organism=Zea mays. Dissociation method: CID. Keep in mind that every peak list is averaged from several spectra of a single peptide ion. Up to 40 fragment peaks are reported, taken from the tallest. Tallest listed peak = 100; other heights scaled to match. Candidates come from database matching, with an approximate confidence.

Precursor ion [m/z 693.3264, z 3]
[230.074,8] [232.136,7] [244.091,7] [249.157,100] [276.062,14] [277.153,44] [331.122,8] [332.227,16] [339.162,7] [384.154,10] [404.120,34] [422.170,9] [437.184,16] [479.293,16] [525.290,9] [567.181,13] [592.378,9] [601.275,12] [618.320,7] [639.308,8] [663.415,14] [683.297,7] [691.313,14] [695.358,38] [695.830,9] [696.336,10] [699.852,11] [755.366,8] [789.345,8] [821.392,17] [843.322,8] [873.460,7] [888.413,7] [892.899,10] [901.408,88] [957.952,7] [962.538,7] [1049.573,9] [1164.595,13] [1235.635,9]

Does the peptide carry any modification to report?
Yes, this peptide has carbamidomethylation on C3.

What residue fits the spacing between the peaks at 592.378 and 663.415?
Gap of 71.037 observed, consistent with residue mass 71.037 for alanine (A).

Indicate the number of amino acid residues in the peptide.
A total of 18 residues.

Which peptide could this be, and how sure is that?
YIC[Carbamidomethyl]DQYADSGNQALFGKK - very high

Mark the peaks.
244.091 is int DQ | 249.157 is a2 | 276.062 is int C[Carbamidomethyl]D | 277.153 is b2 | 331.122 is int ADSG | 332.227 is y3 | 404.120 is int C[Carbamidomethyl]DQ | 437.184 is b3 | 479.293 is y4 | 525.290 is y10++ | 567.181 is int C[Carbamidomethyl]DQY | 592.378 is y5 | 601.275 is y16+++ | 618.320 is y12++ | 663.415 is y6 | 699.852 is y13++ | 755.366 is y14-NH3++ | 821.392 is y15++ | 843.322 is b6 | 892.899 is y16-NH3++ | 901.408 is y16++ | 957.952 is y17++ | 962.538 is y9 | 1049.573 is y10 | 1164.595 is y11 | 1235.635 is y12